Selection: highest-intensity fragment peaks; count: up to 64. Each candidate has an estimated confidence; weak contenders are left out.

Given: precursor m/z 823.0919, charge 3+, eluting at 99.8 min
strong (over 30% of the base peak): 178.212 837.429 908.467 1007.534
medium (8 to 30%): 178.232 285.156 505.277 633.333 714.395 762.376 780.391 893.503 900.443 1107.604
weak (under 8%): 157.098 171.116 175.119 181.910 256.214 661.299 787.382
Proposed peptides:
- GVQYLNEIK[GG]DSVVAGFQWATK (fairly confident)
Modified residues: a diglycine remnant of ubiquitin on K9
Molecular formula: C112H171N29O34
Precursor error: -0.2 ppm
Bond coverage: 7 of 20
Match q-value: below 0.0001
Protein: Elongation factor 2 (EEF2, P13639)
Residues: 668-688
Organism: Homo sapiens
Fragment assignments: b2 (157.098) | b3 (285.156) | y4 (505.277) | y5 (633.333) | y7 (837.429) | b8-17 (900.443) | y8 (908.467) | y9 (1007.534)

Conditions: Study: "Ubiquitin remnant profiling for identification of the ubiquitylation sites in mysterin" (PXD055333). organism=Homo sapiens. Sample details: strain: HEK293T; material: cells; genotype: mysterin wild type overexpression; extract: K-ε-GG ubiquitin remnant peptide enrichment. Protein digestion was performed with trypsin. Acquisition details: instrument Orbitrap Fusion Lumos, fragmentation HCD.